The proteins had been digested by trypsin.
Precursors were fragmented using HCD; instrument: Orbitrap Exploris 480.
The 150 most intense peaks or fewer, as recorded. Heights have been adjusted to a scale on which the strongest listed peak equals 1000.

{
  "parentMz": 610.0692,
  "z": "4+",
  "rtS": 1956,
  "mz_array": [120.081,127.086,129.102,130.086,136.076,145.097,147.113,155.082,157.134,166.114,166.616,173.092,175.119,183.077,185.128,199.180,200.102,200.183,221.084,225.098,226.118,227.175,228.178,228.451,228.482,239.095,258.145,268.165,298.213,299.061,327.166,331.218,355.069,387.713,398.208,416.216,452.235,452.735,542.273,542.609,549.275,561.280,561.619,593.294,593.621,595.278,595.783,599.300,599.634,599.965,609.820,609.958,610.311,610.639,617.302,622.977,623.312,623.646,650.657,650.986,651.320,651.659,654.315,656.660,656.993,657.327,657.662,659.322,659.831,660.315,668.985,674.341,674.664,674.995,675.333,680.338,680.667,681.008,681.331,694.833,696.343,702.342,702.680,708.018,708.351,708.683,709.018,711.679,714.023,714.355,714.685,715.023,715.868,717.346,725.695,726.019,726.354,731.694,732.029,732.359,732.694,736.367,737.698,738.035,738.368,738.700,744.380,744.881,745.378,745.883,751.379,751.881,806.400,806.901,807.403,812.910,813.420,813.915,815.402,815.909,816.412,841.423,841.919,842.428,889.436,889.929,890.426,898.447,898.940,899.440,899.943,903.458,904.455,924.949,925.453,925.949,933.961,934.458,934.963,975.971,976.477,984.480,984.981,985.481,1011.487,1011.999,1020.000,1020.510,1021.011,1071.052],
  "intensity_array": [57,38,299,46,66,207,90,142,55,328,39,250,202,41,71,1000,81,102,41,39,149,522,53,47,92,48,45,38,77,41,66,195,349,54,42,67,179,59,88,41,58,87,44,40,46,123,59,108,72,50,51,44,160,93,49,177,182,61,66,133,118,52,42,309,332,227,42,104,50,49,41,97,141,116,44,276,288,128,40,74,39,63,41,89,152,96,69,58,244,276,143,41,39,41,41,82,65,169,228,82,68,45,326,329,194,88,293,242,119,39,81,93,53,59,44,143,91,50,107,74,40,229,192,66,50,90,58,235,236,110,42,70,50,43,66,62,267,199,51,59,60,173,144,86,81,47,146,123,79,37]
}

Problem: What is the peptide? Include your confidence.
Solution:
  LLATATANGHGLKGNDESAGLDRR (99%)

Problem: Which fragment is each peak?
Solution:
145.10 int(AT-28)
155.08 int(AT-18)
157.13 int(LA-28)
166.11 y2^2
166.62 y2^2 13C
173.09 int(AT)
175.12 y1
185.13 int(LA)
199.18 a2
200.18 a2 13C
227.18 b2
228.18 b2 13C
298.21 b3
331.22 y2
387.71 y7^2
452.24 y8^2
452.74 y8^2 13C
542.27 y15^3
542.61 y15^3 13C
561.28 y16^3
561.62 y16^3 13C
595.28 y11^2
595.78 y11^2 13C
599.30 y17^3
599.63 y17^3 13C
599.97 y17^3 13C2
622.98 y18^3
623.31 y18^3 13C
623.65 y18^3 13C2
656.66 y19^3
656.99 y19^3 13C
657.33 y19^3 13C2
657.66 y19^3 13C3
659.32 y12^2
680.34 y20^3
680.67 y20^3 13C
714.02 y21^3
714.36 y21^3 13C
714.69 y21^3 13C2
715.02 y21^3 13C3
715.87 y13^2
737.70 y22^3
738.04 y22^3 13C
738.37 y22^3 13C2
738.70 y22^3 13C3
744.38 y14^2
744.88 y14^2 13C
745.38 y14^2 13C2
745.88 y14^2 13C3
812.91 y15^2
841.42 y16^2
841.92 y16^2 13C
842.43 y16^2 13C2
889.44 y17-18^2
889.93 y17-17^2
890.43 y17-17^2 13C
898.45 y17^2
903.46 y8
904.46 y8 13C
924.95 y18-18^2
925.45 y18-17^2
925.95 y18-17^2 13C
933.96 y18^2
934.46 y18^2 13C
934.96 y18^2 13C2
975.97 y19-17^2
976.48 y19-17^2 13C
984.48 y19^2
984.98 y19^2 13C
985.48 y19^2 13C2
1011.49 y20-17^2
1020.00 y20^2
1020.51 y20^2 13C
1021.01 y20^2 13C2

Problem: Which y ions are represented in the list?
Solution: y1, y2, y7, y8, y11, y12, y13, y14, y15, y16, y17, y18, y19, y20, y21 and y22.